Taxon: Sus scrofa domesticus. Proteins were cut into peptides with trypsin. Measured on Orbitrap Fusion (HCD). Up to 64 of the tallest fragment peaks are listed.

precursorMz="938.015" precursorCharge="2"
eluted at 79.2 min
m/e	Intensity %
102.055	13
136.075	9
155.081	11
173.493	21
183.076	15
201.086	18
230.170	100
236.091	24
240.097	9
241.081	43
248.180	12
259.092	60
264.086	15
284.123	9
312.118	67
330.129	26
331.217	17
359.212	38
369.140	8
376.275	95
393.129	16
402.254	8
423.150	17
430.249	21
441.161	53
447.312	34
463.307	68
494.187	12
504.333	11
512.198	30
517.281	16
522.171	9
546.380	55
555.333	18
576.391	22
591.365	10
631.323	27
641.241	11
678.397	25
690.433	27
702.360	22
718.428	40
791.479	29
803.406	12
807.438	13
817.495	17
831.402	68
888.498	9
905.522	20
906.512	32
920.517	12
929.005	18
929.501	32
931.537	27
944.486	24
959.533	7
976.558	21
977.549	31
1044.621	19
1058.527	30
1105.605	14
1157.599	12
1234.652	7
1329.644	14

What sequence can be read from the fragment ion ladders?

Precursor m/z = 938.015, charge = 2+, neutral mass = 1874.015 Da.

Series: y; read from: C-terminus; start: water plus a proton (19.018):
y1 376.275: +357.257 = K(+229.16)
y2 447.312: +71.037 = A
y3 546.380: +99.068 = V
y5 718.428: +172.048 = a gap that fits D + G (order open)
y6 817.495: +99.067 = V
y7 931.537: +114.042 = N
y8 1044.621: +113.084 = L/I
From the last y ion up to MH+: 830.40 = a gap, not read here

Take a proton (1.007) as the start and read the b series from the N-terminus:
b1 359.212: +358.205 = E with the terminal +229.16
b2 430.249: +71.037 = A
b3 517.281: +87.032 = S
b4 631.323: +114.042 = N
b5 702.360: +71.037 = A
b6 831.402: +129.042 = E
b7 944.486: +113.084 = L/I
b8 1058.527: +114.041 = N
b9 1157.599: +99.072 = V
b11 1329.644: +172.045 = a gap that fits D + G (order open)
Remainder from the last b ion to MH+ minus water: 527.37 = a gap, not read here

Putting the steps together: (tmt)-EASNAELNV{172.045}VAK(tmt). This is not a full sequence. L is written for L/I.

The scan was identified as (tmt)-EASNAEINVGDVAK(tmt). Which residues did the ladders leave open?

Gap 172.045 -> GD (172.048)
Whole peptide: calculated 1874.015 Da, measured 1874.015.

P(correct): 99%
Peak labels: E immonium at 102.055 | cleaved tag at 230.170 | a1 at 331.217 | b1 at 359.212 | y1 at 376.275 | a2 at 402.254 | b2 at 430.249 | y2 at 447.312 | b3 at 517.281 | y3 at 546.380 | b4 at 631.323 | b5 at 702.360 | y5 at 718.428 | a6 at 803.406 | y6 at 817.495 | b6 at 831.402 | precursor-H2O++ at 929.005 | precursor-NH3++ at 929.501 | y7 at 931.537 | b7 at 944.486 | y8 at 1044.621 | b8 at 1058.527 | b9 at 1157.599 | b11 at 1329.644